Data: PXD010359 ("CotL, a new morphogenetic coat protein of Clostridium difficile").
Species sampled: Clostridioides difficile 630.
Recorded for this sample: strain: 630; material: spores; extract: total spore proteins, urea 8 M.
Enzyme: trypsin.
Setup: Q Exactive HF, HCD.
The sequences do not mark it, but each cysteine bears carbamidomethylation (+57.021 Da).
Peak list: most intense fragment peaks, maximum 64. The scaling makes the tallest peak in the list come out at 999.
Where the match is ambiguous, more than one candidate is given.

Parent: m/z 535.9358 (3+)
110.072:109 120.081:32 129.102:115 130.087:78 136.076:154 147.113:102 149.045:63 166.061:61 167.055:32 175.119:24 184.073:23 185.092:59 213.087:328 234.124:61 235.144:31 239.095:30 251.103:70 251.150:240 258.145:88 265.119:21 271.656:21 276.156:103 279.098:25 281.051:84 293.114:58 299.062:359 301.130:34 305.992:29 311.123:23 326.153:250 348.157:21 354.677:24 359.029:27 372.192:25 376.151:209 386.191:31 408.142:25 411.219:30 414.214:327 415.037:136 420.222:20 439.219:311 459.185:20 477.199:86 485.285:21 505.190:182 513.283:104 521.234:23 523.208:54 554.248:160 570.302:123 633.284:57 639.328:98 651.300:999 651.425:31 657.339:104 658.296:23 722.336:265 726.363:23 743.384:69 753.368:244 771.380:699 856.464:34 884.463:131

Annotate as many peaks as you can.
ion	m/z
y1 +K	147.113
y2 +E	276.156
y3 +Y	439.219
y4 +D	554.248
y5 +P	651.300
y5^2	326.153
y6 +A	722.336
b2 +IH	251.150
b3 +Y	414.214
b4 +V	513.283
b5 +G	570.302
b6 +S	657.339
b7 +N	771.380
b7^2	386.191
b8 +L	884.463
y1-H2O	129.102
y1-NH3	130.087
y2-H2O	258.145
y5-H2O	633.284
b6-H2O	639.328
b7-H2O	753.368
a4	485.285
a7	743.384
a8	856.464
int PD-CO	185.092
int PD	213.087
int DY-CO	251.103
int YE-CO	265.119
int DY	279.098
int YE	293.114
int HY	301.130
int PDY	376.151
int DYE	408.142
int PDYE	505.190
Imm-H	110.072
Imm-Y	136.076

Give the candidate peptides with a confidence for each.
IHYVGSNLAPDYEK, 0.99